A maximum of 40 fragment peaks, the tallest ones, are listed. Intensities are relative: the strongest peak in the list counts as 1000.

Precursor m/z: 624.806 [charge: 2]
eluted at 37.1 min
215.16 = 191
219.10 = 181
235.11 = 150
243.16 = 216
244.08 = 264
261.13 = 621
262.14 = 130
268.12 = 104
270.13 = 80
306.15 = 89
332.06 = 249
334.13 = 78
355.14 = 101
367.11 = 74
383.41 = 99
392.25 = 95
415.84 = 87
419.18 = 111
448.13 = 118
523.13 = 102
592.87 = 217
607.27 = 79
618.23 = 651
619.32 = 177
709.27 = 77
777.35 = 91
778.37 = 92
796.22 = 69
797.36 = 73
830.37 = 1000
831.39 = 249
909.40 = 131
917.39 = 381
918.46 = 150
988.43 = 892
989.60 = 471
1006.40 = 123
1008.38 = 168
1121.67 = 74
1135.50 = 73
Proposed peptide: LM[Oxidation]ASPDGLWSR, 99%
Mods: oxidation on M2; Elemental formula: C54H85N15O17S; Calculated mass: 1247.5969 Da; Protein match: Sporulation-killing factor biosynthesis protein SkfC (skfC, O31425); Residues: 144-154; Protein's organism: Bacillus subtilis; Observed mass: 1247.597 Da
Marked peaks:
b2-H2O	243.16
y2-H2O or b2-NH3	244.08
b2	261.13
y2	262.14
b3	332.06
y6²⁺	367.11
y7²⁺	415.84
b4	419.18
y3	448.13
y5	618.23
y5 iso1	619.32
y7	830.37
y7 iso1	831.39
y8	917.39
y8 iso1	918.46
y9	988.43
y9 iso1	989.60
y10	1135.50

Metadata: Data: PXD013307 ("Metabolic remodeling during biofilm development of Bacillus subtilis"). Sample: Bacillus subtilis subsp. subtilis NCIB 3610 = ATCC 6051 = DSM 10. Conditions of this sample: strain: NCIB 3610; material: pellicle biofilm cells; time: 32 h. Digest: trypsin. Ions fragmented via HCD. Fragment tolerance: 0.5 m/z.